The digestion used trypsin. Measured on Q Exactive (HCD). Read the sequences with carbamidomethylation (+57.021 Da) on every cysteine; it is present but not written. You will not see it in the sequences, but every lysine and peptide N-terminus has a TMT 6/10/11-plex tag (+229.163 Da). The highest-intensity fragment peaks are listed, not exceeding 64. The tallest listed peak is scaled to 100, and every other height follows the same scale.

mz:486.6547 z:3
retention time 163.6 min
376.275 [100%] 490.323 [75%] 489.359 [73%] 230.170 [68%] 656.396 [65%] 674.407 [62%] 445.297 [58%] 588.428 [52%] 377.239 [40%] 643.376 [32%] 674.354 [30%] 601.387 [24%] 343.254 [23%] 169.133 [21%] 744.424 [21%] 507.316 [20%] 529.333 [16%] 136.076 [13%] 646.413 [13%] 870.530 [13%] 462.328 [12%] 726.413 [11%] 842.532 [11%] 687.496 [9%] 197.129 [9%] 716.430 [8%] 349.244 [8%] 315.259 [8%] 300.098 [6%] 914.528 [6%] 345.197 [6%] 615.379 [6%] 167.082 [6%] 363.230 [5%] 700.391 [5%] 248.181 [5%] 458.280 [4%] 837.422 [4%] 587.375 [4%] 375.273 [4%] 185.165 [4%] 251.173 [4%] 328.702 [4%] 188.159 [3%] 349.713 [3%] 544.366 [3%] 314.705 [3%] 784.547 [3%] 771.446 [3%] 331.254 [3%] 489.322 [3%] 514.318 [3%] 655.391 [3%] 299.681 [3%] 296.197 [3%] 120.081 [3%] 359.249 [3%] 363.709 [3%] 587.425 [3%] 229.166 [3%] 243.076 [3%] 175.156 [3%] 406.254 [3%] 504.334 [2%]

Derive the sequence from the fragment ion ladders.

The neutral mass is 1456.942 Da for the 3+ precursor at m/z 486.6547.

Starting from water plus a proton (19.018), the y series reads from the C-terminus:
y1 376.275: +357.257 = K(+229.16)
y2 489.359: +113.084 = L/I
y3 588.428: +99.069 = V
y4 687.496: +99.068 = V
y5 784.547: +97.051 = P
From the end of the y ladder to the whole peptide (MH+): 673.40 = a gap, not read here

b ions, from the N-terminus, starting at a proton (1.007):
b1 377.239: +376.232 = F with the terminal +229.16
b2 490.323: +113.084 = L/I
b3 587.375: +97.052 = P
b4 674.407: +87.032 = S
b6 870.530: +196.123 = a gap (could be P + V, in either order)
Gap between the last b ion and the whole peptide (MH+, less water): 569.41 = a gap, not read here

This spectrum was matched to FLPSPVVIK, which has a computed mass of 1456.942 Da. Telling L from I takes more than these masses.

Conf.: 0.99
Interpreted peaks: y1 (376.275) | y2 (489.359) | y3 (588.428) | y4 (687.496) | y5 (784.547) | b1 (377.239) | b2 (490.323) | b3 (587.375) | b4 (674.407) | b6 (870.530) | y1-NH3 (359.249) | b4-H2O (656.396) | a1 (349.244) | a2 (462.328) | a4 (646.413) | a6 (842.532) | internal PV-CO (169.133) | internal PV (197.129) | internal PVV (296.197) | imm F (120.081) | intact tag (230.170)